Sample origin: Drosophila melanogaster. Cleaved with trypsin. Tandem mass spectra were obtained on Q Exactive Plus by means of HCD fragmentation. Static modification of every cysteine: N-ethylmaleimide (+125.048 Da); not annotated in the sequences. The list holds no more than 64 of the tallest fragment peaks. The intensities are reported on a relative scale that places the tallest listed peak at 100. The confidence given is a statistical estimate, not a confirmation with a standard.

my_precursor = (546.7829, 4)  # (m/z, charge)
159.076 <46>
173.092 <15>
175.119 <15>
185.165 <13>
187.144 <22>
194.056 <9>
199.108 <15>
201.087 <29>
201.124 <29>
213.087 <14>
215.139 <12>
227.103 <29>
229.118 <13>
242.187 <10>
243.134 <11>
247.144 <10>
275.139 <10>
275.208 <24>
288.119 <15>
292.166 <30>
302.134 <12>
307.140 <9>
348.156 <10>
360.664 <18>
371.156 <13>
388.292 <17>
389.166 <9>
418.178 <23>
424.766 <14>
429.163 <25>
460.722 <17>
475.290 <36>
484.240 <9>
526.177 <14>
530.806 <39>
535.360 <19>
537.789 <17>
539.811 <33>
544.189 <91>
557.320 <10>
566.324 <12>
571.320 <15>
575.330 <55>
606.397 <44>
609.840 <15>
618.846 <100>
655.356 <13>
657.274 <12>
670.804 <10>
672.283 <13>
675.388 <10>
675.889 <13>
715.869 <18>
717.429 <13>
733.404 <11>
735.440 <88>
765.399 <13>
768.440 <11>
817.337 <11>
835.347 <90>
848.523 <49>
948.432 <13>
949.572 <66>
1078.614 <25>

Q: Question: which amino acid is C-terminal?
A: Lysine, written K.

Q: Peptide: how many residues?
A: 19 residues.

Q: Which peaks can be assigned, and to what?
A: 275.208 y2+ +KK | 388.292 y3+ +L | 535.360 y4+ +F | 606.397 y5+ +A | 735.440 y6+ +E | 848.523 y7+ +I | 424.766 y7++ | 949.572 y8+ +T | 475.290 y8++ | 1078.614 y9+ +E | 539.811 y9++ | 575.330 y10++ +A | 618.846 y11++ +S | 675.388 y12++ +L | 292.166 b2+ +YK | 360.664 b6++ | 835.347 b7+ +D | 418.178 b7++ | 948.432 b8+ +L | 717.429 y6-H2O+ | 530.806 y9-H2O++ | 566.324 y10-H2O++ | 609.840 y11-H2O++ | 275.139 b2-NH3+ | 817.337 b7-H2O+ | 159.076 internal SA | 173.092 internal AE-CO | 187.144 internal TI-CO | 199.108 internal PE-CO | 201.087 internal AE | 201.124 internal LS | 215.139 internal TI | 227.103 internal PE | 229.118 internal DL | 242.187 internal LK | 243.134 internal IE | 288.119 internal SAE | 302.134 internal AET | 348.156 internal EAF | 389.166 internal SAET | 429.163 internal PESD | 544.189 internal PESDD | 657.274 internal PESDDL | 675.889 y12++ iso1

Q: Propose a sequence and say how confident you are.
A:
- YKPESDDLSAETIEAFLKK, probability 0.99